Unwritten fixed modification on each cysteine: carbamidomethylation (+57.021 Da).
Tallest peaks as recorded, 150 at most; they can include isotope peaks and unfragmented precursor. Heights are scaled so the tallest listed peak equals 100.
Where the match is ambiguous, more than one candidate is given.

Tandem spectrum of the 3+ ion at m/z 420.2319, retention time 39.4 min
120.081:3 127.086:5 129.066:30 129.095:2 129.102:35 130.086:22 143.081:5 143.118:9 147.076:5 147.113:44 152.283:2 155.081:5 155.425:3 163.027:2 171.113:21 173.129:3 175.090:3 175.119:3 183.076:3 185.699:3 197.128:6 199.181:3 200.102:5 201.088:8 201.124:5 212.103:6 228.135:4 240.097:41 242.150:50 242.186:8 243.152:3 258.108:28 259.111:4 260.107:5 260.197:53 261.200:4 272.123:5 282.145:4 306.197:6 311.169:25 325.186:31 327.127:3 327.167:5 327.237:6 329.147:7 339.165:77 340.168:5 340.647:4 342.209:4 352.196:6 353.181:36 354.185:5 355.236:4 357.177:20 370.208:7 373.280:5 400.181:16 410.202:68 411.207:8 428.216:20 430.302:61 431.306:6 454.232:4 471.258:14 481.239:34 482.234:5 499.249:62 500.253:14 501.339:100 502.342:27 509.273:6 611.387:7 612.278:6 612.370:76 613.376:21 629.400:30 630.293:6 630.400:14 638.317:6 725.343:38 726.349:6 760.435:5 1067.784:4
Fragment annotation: 129.066 int. AG | 129.102 y1-H2O | 130.086 y1-NH3 | 143.081 int. AA | 143.118 int. VA-CO | 147.113 y1 | 171.113 int. VA | 200.102 int. QA | 228.135 int. QV | 240.097 b2-H2O | 242.150 int. VAA | 242.186 y2-H2O | 243.152 int. VAA M+1 | 258.108 b2 | 259.111 b2 M+1 | 260.107 int. MQ | 260.197 y2 | 261.200 y2 M+1 | 339.165 b3-H2O | 340.168 b3-H2O M+1 | 355.236 int. AGLL | 357.177 b3 | 370.208 int. QVAA | 373.280 y3 | 410.202 b4-H2O | 411.207 b4-H2O M+1 | 428.216 b4 | 430.302 y4 | 431.306 y4 M+1 | 471.258 a5 | 481.239 b5-H2O | 499.249 b5 | 500.253 b5 M+1 | 501.339 y5 | 502.342 y5 M+1 | 612.278 b6-H2O | 612.370 y6-NH3 | 613.376 y6-NH3 M+1 | 629.400 y6 | 630.293 b6 | 630.400 y6 M+1 | 760.435 y7
Candidate: EQVAAMQAGLLK
Confidence: 0.99
Mods: none
Elemental formula: C54H95N15O17S
Precursor error: -1.0 ppm
Matched intensity: 77%
Bond coverage: 10 of 11
Residues whose order the peaks leave open: E1-Q2

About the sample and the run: Sample origin: Homo sapiens. Digestion of the proteins employed trypsin. Fragmentation method: HCD.